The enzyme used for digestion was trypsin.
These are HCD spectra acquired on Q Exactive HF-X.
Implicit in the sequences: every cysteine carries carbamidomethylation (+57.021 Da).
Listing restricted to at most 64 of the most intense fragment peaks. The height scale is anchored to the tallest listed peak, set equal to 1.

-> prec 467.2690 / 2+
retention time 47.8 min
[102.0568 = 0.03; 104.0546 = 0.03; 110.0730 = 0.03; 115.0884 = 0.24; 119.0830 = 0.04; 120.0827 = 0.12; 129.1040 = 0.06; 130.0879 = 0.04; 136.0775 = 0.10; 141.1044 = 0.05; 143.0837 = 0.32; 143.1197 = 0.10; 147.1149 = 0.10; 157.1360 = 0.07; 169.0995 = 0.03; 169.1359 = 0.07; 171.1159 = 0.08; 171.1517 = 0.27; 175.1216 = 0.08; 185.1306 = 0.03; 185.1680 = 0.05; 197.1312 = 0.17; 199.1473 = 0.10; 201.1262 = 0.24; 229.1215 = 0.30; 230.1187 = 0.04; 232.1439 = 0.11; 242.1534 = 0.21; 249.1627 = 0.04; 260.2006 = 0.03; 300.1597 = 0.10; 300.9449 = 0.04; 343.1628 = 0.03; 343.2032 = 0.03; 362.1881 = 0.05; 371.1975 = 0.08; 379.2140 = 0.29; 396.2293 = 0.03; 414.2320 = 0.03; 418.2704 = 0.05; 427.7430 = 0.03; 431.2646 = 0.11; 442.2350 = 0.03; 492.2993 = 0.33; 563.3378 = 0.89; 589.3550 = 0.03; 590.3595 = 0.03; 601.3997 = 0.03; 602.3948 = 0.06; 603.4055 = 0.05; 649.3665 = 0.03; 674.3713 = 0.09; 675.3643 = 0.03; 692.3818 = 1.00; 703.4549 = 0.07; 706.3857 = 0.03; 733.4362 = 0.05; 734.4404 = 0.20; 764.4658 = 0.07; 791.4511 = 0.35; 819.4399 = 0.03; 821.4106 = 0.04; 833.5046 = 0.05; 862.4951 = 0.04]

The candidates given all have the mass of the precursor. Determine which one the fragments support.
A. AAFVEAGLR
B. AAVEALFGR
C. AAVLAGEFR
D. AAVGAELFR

Answer: B (AAVEALFGR).

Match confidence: very strong
Interpreted peaks: 175.1216 (y1); 232.1439 (y2); 379.2140 (y3); 492.2993 (y4); 563.3378 (y5); 692.3818 (y6); 791.4511 (y7); 396.2293 (y7++); 862.4951 (y8); 143.0837 (b2); 242.1534 (b3); 371.1975 (b4); 442.2350 (b5); 362.1881 (y3-NH3); 674.3713 (y6-H2O); 115.0884 (a2); 343.2032 (a4); 143.1197 (AV-CO internal); 157.1360 (AL-CO internal); 171.1159 (AV internal); 185.1306 (AL internal); 201.1262 (VE-CO internal); 229.1215 (VE internal); 300.1597 (AVE internal); 102.0568 (Imm-E); 120.0827 (Imm-F)